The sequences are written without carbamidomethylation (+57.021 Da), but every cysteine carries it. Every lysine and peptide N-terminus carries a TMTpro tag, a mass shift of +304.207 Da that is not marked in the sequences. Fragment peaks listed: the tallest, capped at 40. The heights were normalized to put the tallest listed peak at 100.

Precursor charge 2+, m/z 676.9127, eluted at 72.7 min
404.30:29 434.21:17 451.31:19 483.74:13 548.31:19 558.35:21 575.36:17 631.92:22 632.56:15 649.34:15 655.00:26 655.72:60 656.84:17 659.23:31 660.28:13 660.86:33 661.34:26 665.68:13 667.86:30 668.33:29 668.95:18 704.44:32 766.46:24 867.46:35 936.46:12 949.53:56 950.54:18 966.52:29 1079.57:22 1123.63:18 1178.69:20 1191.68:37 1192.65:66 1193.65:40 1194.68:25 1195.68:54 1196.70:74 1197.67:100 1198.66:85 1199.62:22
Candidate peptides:
- VNSVYVLVR: very high
Modified residues: only the fixed ones
Molecular formula: C56[13C]7H106N14[15N]2O16
Calculated mass: 1351.8148 Da
Error: -2.9 ppm
Intensity explained: 23%
Backbone bonds with an ion: 6 of 8
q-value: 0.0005
Protein: Fatty acyl-CoA reductase 1 (FAR1, Q8WVX9)
Protein positions: 37-45
Taxon: Homo sapiens
Precursor neutral mass: 1351.811 Da
Order not shown by the fragments: N2-V4
Ions assigned: b1+ = 404.30 | y5+ = 649.34 | precursor-H2O++ = 667.86 | b4+ = 704.44 | b5+ = 867.46 | y8+ = 949.53 | y8+ isotope = 950.54 | b6+ = 966.52 | b7+ = 1079.57 | b8+ = 1178.69

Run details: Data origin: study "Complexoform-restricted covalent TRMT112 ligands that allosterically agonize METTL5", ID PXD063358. Taxonomy: Homo sapiens. Sample conditions: strain: Ramos; material: cells; extract: streptavidin enrichment of probe-labelled proteins (protein-directed ABPP); method: TMT multiplex, MS3, Orbitrap; multiplexed conditions: DMSO or competitors FWG-1A, FWG-1B, FWG-2A, FWG-2B (50 µM, 3 h) followed by alkyne probes FWG-3A, FWG-3B, FWG-4A, FWG-4B (10 µM, 1 h); fraction: 10. Protease for the digest: trypsin. The spectra were recorded with CID fragmentation. Fragment m/z values are accurate only to about 0.5.